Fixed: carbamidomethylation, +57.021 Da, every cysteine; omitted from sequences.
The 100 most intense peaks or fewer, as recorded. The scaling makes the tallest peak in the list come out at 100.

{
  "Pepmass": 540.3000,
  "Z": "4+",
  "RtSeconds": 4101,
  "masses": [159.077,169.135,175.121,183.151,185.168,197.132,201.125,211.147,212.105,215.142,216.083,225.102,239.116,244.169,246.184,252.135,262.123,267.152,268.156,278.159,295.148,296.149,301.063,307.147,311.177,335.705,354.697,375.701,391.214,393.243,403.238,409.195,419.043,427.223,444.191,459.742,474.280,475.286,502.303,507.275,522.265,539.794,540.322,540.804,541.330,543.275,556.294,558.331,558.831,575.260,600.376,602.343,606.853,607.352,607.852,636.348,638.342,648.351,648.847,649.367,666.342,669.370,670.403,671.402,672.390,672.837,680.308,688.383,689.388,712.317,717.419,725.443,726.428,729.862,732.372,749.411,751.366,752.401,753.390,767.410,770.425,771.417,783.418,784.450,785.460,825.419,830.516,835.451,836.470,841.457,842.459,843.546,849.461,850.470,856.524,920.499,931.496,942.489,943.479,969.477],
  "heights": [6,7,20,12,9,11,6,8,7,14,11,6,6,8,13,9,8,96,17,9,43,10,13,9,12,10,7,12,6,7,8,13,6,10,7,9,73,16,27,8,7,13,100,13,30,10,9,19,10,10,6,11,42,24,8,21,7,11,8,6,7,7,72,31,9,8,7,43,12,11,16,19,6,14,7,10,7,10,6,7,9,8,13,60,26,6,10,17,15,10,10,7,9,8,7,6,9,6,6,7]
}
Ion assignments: 175.12 is y1, 725.44 is y7, 558.33 is y11^2+, 606.85 is y12^2+, 688.38 is y13^2+, 311.18 is b3, 636.35 is b6, 783.42 is b7, 522.27 is b9^2+, 753.39 is y14-NH3^2+, 391.21 is b4-NH3, 558.83 is y11^2+ 13C, 607.35 is y12^2+ 13C, 607.85 is y12^2+ 13C2
First choice: GRPPLDFYPPGVHPSGLVPR
Match confidence: 0.35
Competing matches: anything else (confidence 0.65)
Neutral mass: 2157.171 Da

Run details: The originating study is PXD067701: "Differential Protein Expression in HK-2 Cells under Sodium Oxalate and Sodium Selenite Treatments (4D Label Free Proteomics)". Taxonomy: Homo sapiens. Peptides were produced with trypsin as the protease. Instrument = Q Exactive; fragmentation = HCD.